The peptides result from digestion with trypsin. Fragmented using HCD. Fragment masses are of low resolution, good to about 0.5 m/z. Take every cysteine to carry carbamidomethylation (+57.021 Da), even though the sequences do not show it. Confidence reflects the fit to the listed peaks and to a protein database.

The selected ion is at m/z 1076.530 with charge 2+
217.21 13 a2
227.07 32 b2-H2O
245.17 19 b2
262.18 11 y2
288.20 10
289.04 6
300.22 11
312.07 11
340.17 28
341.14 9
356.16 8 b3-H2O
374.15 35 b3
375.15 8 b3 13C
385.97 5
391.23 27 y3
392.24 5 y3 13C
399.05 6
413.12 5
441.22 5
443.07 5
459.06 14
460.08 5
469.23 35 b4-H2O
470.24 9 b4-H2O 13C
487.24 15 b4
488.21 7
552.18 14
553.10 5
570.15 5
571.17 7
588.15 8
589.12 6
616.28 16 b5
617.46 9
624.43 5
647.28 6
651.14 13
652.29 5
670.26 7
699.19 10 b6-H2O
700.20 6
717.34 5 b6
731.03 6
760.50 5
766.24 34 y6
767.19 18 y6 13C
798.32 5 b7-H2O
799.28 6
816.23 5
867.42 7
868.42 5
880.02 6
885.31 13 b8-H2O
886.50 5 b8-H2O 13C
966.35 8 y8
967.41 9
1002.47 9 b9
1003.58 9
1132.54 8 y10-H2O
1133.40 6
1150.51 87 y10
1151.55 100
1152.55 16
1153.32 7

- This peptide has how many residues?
  Residues: 19.

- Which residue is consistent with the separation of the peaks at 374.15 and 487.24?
  The spacing comes out at 113.09. That corresponds to leucine or isoleucine (L/I), residue mass 113.08.

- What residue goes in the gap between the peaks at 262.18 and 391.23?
  Subtraction gives 129.05, which matches the residue mass of glutamate (E) (129.04).

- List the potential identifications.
  FPEIETVSVPSSLPYDESR, 0.99

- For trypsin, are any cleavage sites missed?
  Count: 0.

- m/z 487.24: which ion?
  Ion b4 is the peak at m/z 487.24: the first 4 residues (FPEI), charge 1+.

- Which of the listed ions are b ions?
  b2, b3, b4, b5, b6 and b9.